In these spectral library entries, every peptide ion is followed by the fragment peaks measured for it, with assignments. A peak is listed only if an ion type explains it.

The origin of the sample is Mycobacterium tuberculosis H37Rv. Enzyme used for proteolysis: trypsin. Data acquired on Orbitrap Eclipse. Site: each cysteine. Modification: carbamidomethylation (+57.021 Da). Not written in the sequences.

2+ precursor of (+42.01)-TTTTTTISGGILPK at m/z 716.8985
244.166	100	y2
328.150	49	b3-H2O
357.251	36	y3
429.201	65	b4-H2O
631.299	21	b6-H2O
671.411	75	y7
784.495	48	y8
986.589	51	y10
1087.644	40	y11
Posterior probability: 0.99

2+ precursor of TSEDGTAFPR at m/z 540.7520
161.092	39	a2
171.077	21	b2-H2O
175.119	22	y1
189.087	37	b2
199.071	7	internal-SE-H2O
217.082	14	internal-SE
227.065	5	internal-ED-H2O
245.077	10	internal-ED
255.146	14	y2-NH3
272.172	33	y2
300.120	12	b3-H2O
332.107	5	internal-SED
419.241	28	y3
490.279	43	y4
591.326	20	y5
648.348	88	y6
745.371	9	y7-H2O
763.376	100	y7
874.409	15	y8-H2O
892.419	95	y8
961.436	6	y9-H2O
979.450	23	y9
Posterior probability: 0.99